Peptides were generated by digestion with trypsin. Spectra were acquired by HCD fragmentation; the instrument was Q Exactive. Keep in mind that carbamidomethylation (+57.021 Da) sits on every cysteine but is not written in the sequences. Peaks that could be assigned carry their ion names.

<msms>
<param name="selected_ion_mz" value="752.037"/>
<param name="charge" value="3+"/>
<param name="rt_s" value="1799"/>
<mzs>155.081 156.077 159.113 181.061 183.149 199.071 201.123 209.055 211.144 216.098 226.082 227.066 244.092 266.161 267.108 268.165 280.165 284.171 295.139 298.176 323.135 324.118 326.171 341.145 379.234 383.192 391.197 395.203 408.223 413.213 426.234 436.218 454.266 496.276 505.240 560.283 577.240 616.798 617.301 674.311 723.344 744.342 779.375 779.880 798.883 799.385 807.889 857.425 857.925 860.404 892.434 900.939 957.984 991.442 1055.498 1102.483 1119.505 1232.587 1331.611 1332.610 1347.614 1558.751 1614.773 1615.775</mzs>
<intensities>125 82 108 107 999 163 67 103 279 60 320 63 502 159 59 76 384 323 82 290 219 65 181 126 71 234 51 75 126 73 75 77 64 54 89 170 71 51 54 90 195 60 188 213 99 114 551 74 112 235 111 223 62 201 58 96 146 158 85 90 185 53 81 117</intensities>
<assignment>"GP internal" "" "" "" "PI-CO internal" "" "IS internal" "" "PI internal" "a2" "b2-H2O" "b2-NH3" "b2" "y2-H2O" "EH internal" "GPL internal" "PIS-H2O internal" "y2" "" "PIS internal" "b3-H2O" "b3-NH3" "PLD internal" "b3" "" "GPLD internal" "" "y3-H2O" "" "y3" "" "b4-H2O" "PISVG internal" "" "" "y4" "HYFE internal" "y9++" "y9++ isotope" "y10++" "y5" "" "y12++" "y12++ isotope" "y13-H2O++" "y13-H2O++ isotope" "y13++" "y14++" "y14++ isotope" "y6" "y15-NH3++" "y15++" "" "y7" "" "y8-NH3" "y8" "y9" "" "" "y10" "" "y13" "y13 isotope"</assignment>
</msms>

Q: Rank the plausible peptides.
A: {"ENPISVGPLDLQMHYFEHK": "99%"}